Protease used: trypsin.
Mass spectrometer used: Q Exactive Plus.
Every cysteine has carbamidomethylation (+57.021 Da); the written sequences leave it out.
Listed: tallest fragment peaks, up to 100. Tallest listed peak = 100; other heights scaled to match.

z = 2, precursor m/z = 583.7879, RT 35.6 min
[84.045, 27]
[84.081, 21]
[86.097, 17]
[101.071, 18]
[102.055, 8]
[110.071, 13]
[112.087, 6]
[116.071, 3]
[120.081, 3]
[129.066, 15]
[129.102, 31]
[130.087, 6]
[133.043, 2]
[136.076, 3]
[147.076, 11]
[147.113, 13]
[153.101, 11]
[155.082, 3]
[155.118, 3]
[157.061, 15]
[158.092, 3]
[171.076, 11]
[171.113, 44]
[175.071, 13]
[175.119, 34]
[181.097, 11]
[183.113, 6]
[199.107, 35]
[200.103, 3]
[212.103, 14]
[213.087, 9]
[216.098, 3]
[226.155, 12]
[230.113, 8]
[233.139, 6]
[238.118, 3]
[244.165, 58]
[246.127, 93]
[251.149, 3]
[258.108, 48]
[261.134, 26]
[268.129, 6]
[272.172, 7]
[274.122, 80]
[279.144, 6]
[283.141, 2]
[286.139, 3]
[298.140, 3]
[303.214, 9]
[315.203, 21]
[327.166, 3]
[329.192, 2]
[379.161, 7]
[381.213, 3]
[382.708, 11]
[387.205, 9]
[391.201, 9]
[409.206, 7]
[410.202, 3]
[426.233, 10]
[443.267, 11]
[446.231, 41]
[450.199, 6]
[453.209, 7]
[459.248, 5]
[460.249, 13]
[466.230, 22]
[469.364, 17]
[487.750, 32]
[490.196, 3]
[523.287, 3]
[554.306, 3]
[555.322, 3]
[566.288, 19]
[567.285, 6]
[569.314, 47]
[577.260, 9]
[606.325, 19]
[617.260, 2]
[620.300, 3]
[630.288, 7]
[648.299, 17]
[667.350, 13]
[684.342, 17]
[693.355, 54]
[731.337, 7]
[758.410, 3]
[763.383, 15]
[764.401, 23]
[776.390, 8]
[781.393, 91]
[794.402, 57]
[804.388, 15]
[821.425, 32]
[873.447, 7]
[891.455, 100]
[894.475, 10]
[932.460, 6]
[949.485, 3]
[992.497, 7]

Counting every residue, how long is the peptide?
Residue count: 11.

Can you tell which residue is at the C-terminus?
K, lysine.

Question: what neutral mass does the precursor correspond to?
Computed: 1165.561 Da. Method: (m/z − 1.00728) × 2.

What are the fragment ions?
147.11 -> y1; 244.17 -> y2; 315.20 -> y3; 606.33 -> y5; 693.36 -> y6; 794.40 -> y7; 891.46 -> y8; 446.23 -> y8 2+; 992.50 -> y9; 175.07 -> b2; 129.10 -> y1-H2O; 130.09 -> y1-NH3; 226.16 -> y2-H2O; 426.23 -> y4-NH3; 776.39 -> y7-H2O; 873.45 -> y8-H2O; 487.75 -> y9-H2O 2+; 157.06 -> b2-H2O; 258.11 -> b3-H2O; 147.08 -> a2; 268.13 -> int. STP-H2O; 286.14 -> int. STP; 379.16 -> int. SYQ; 450.20 -> int. SYQA; 577.26 -> int. PTSYQ; 648.30 -> int. PTSYQA; 84.05 -> immonium Q-NH3; 84.08 -> immonium K-NH3; 101.07 -> immonium Q; 136.08 -> immonium Y

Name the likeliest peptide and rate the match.
SSTPTSYQAPK
Assignment confidence: firm, 99%

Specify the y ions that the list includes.
y1, y2, y3, y5, y6, y7, y8 and y9.